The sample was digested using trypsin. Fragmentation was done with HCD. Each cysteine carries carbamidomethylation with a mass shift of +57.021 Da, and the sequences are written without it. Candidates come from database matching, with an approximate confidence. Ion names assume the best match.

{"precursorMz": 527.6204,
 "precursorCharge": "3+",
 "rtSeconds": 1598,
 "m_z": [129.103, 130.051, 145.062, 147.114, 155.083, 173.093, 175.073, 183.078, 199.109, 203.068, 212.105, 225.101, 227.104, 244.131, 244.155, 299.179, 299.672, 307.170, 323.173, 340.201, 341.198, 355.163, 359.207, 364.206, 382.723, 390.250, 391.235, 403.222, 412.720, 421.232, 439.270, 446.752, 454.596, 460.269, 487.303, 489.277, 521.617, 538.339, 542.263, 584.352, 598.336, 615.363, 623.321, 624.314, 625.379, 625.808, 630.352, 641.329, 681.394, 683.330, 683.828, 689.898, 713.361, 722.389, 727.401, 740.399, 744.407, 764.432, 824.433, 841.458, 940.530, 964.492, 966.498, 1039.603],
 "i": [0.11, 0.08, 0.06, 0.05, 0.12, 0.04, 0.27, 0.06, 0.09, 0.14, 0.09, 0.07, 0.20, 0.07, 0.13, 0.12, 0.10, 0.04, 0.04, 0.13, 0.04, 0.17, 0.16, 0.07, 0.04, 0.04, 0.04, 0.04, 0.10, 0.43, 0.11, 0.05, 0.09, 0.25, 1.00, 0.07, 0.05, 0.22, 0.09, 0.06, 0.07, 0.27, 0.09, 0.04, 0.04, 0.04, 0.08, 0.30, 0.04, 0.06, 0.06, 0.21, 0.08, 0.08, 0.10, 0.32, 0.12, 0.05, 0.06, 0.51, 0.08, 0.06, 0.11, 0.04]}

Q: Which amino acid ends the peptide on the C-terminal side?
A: Lysine (K)

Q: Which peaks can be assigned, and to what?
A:
147.114  y1 +K
390.250  y3 +SR
487.303  y4 +P
244.155  y4²⁺
615.363  y5 +Q
744.407  y6 +E
841.458  y7 +P
421.232  y7²⁺
940.530  y8 +V
1039.603  y9 +V
584.352  y10²⁺ +K
689.898  y12²⁺ +PN
460.269  y12³⁺
489.277  y13³⁺ +S
203.068  b2 +DS
542.263  b5 +PNK
641.329  b6 +V
740.399  b7 +V
966.498  b9 +PE
129.103  y1-H2O
598.336  y5-NH3
299.179  y5-H2O²⁺
299.672  y5-NH3²⁺
824.433  y7-NH3
412.720  y7-NH3²⁺
623.321  b6-H2O
722.389  b7-H2O
175.073  a2
521.617  p-H2O³⁺
199.109  internal PE-CO
212.105  internal PN
227.104  internal PE
340.201  internal PNK
341.198  internal PSR
355.163  internal PEQ
439.270  internal PNKV
538.339  internal PNKVV

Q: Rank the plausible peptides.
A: DSPNKVVPEQPSRK
Confidence: confident